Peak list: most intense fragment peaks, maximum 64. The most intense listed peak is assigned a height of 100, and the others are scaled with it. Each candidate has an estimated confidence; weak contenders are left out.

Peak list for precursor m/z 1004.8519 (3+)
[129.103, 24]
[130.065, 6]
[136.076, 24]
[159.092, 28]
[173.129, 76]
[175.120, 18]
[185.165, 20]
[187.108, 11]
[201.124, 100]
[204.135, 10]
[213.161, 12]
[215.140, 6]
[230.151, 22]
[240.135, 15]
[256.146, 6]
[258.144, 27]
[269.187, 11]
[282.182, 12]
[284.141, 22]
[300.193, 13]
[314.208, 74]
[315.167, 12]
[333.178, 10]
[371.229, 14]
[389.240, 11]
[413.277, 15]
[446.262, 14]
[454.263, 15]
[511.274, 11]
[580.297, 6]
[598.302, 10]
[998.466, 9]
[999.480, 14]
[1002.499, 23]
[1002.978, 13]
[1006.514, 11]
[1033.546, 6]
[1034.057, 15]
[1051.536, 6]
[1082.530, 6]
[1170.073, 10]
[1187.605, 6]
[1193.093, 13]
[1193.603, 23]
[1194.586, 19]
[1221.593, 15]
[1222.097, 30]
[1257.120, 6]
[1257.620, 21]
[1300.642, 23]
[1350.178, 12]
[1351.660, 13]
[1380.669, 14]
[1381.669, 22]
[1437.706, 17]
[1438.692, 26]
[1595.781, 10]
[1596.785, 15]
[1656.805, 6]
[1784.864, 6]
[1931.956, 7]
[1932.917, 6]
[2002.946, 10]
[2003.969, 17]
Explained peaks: -
Shortlist: not identified
Observed mass: 3011.534 Da

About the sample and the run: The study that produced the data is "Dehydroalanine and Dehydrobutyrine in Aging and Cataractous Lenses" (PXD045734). The sample was prepared from Homo sapiens. Sample conditions: material: lens fiber cells; extract: urea-insoluble fraction; lens region: outer nucleus. Proteolysis: trypsin. Setup: Q Exactive, HCD.